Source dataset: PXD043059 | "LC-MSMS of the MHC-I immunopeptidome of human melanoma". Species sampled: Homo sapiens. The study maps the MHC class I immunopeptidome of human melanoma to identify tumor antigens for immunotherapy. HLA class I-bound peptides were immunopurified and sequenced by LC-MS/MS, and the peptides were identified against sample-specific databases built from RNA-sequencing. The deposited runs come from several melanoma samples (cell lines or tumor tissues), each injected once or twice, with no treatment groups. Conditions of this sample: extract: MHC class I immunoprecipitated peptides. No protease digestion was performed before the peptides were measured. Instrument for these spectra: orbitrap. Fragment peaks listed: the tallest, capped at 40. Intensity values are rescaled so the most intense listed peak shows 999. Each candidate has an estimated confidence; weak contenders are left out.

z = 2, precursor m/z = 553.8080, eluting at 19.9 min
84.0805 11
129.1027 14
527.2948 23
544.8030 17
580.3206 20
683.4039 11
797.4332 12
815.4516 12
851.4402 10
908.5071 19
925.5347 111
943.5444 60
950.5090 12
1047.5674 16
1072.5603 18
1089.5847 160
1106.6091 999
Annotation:
580.3206 → y4+
851.4402 → y7+ +GVD
950.5090 → y8+ +V
527.2948 → b5+
683.4039 → b6+ +R
797.4332 → b7+ +N
925.5347 → b8+ +K
908.5071 → b8-NH3+
544.8030 → prec-H2O++
1106.6091 → prec+
84.0805 → immonium K-NH3
Shortlist:
- RVGVDRNKY [99%]
Modified residues: none; Elemental formula: C47H79N17O14; Theoretical neutral mass: 1105.5992 Da; Explained intensity: 82%; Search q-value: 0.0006; Source protein: 26S proteasome regulatory subunit 7 (PSMC2, P35998); Location: 139-147; Organism: Homo sapiens; Stretches of unproven order: G3-D5